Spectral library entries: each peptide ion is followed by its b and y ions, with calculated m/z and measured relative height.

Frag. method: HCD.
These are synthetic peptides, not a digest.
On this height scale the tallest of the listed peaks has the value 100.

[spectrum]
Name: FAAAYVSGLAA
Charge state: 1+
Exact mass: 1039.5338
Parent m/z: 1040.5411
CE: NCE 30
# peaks
[161.0921, 5%] (y2)
[219.1128, 21%] (b2)
[290.1499, 77%] (b3)
[361.1870, 100%] (b4)
[418.2296, 6%] (y5)
[517.2980, 11%] (y6)
[524.2504, 95%] (b5)
[623.3188, 47%] (b6)
[710.3508, 27%] (b7)
[767.3723, 35%] (b8)
[880.4564, 28%] (b9)

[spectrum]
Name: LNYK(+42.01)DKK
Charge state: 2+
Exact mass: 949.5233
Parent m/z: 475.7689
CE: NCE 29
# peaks
[147.1128, 44%] (y1)
[228.1343, 55%] (b2)
[275.2078, 63%] (y2)
[362.2054, 13%] (y5++)
[390.2347, 12%] (y3)
[391.1976, 5%] (b3)
[419.2269, 61%] (y6++)
[560.3402, 28%] (y4)
[561.3031, 3%] (b4)
[676.3301, 23%] (b5)
[723.4036, 100%] (y5)
[804.4250, 4%] (b6)
[837.4465, 69%] (y6)

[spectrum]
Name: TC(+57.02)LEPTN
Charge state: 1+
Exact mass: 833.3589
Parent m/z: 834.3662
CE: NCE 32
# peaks
[133.0608, 4%] (y1)
[234.1084, 20%] (y2)
[262.0856, 48%] (b2)
[331.1612, 100%] (y3)
[375.1697, 29%] (b3)
[460.2038, 4%] (y4)
[504.2122, 14%] (b4)

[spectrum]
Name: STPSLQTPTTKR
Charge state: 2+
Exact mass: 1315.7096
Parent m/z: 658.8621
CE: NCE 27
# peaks
[175.1190, 1%] (y1)
[189.0870, 3%] (b2)
[472.7798, 2%] (y8++)
[516.2958, 2%] (y9++)
[564.8222, 100%] (y10++)
[602.3621, 9%] (y5)
[615.3461, 2%] (y11++)
[703.4097, 8%] (y6)
[831.4683, 10%] (y7)
[944.5524, 3%] (y8)
[1031.5844, 3%] (y9)
[1128.6372, 8%] (y10)

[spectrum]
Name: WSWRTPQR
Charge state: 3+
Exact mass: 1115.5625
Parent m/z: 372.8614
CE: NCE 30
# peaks
[175.1190, 25%] (y1)
[200.6188, 4%] (y3++)
[274.1186, 5%] (b2)
[303.1775, 5%] (y2)
[329.1932, 11%] (y5++)
[400.2303, 25%] (y3)
[422.2328, 22%] (y6++)
[465.7488, 100%] (y7++)
[501.2780, 15%] (y4)

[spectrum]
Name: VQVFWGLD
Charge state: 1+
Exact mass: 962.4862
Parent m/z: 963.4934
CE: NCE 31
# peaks
[228.1343, 100%] (b2)
[247.1288, 7%] (y2)
[304.1503, 5%] (y3)
[327.2027, 95%] (b3)
[474.2711, 21%] (b4)
[490.2296, 40%] (y4)
[637.2980, 8%] (y5)
[660.3504, 16%] (b5)
[717.3719, 16%] (b6)
[736.3665, 2%] (y6)
[830.4559, 6%] (b7)

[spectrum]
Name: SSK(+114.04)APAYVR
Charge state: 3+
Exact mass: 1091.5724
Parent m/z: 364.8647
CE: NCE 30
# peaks
[175.0713, 11%] (b2)
[175.1190, 43%] (y1)
[219.1290, 4%] (y3++)
[274.1874, 32%] (y2)
[293.1532, 4%] (b5++)
[303.1739, 31%] (y5++)
[417.2092, 14%] (b3)
[437.2507, 84%] (y3)
[488.2463, 12%] (b4)
[508.2878, 75%] (y4)
[605.3406, 100%] (y5)
[676.3777, 21%] (y6)

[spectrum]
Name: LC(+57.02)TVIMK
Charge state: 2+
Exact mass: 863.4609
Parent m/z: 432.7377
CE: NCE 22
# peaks
[147.1128, 12%] (y1)
[274.1220, 43%] (b2)
[278.1533, 14%] (y2)
[375.1697, 2%] (b3)
[376.1957, 11%] (y6++)
[391.2374, 8%] (y3)
[474.2381, 5%] (b4)
[490.3058, 7%] (y4)
[587.3221, 3%] (b5)
[591.3535, 100%] (y5)
[718.3626, 1%] (b6)
[751.3841, 74%] (y6)

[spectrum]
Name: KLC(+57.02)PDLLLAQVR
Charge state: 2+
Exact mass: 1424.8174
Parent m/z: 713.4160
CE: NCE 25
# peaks
[175.1190, 7%] (y1)
[242.1863, 12%] (b2)
[274.1874, 2%] (y2)
[402.2169, 42%] (b3)
[402.2459, 4%] (y3)
[473.2831, 10%] (y4)
[512.8111, 8%] (y9++)
[586.3671, 13%] (y5)
[592.8264, 66%] (y10++)
[614.2966, 12%] (b5)
[649.3685, 4%] (y11++)
[699.4512, 14%] (y6)
[727.3807, 5%] (b6)
[812.5353, 18%] (y7)
[840.4648, 4%] (b7)
[927.5622, 4%] (y8)
[953.5488, 3%] (b8)
[1024.6150, 100%] (y9)
[1152.6445, 1%] (b10)
[1184.6456, 36%] (y10)
[1251.7130, 2%] (b11)
[1297.7296, 19%] (y11)